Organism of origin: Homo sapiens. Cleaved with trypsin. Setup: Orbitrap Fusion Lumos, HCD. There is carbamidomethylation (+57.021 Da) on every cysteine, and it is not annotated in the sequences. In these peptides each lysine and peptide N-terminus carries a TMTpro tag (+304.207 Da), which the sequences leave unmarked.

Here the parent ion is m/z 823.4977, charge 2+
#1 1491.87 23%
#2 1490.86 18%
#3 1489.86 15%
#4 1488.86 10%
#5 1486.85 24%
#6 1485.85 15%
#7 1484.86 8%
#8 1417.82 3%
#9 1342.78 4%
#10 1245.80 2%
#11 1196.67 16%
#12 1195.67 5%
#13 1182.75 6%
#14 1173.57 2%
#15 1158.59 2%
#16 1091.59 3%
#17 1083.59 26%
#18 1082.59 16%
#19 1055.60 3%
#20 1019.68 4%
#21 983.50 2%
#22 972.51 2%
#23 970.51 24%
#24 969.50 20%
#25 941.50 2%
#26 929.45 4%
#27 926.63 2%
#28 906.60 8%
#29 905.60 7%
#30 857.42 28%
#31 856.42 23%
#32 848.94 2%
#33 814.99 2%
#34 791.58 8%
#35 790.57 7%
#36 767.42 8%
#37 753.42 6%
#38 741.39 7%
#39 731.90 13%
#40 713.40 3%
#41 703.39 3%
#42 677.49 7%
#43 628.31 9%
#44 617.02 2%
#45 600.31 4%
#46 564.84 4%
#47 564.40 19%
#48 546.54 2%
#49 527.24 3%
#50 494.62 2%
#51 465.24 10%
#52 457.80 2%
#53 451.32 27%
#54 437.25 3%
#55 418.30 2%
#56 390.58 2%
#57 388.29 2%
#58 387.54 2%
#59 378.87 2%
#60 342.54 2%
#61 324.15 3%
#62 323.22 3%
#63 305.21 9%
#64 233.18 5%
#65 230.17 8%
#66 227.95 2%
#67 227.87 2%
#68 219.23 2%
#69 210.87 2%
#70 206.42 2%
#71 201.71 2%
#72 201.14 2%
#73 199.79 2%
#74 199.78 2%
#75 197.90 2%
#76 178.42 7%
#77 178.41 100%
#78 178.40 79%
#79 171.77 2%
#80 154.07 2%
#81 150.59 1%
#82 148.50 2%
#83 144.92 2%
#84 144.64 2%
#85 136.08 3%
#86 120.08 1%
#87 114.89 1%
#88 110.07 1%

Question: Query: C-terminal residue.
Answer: Lysine, written K.

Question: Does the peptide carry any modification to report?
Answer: Negative.

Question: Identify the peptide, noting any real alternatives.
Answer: CYIDLIIK
Assignment confidence: 99%

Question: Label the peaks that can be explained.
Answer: imm. Y 136.08, cleaved tag 305.21, a1 437.25, y1 451.32, b1 465.24, y2 564.40, a2 600.31, b2 628.31, y3 677.49, a3 713.40, b3 741.39, y4 790.57, b4 856.42, y5 905.60, y5 iso1 906.60, a5 941.50, b5 969.50, b5 iso1 970.51, b6 1082.59, b7 1195.67

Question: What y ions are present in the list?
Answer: y1, y2, y3, y4 and y5.

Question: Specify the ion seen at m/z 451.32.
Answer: The peak at m/z 451.32 is the ion y1, which here means the last residue (K), charge 1+.

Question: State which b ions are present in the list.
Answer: b1, b2, b3, b4, b5, b6 and b7.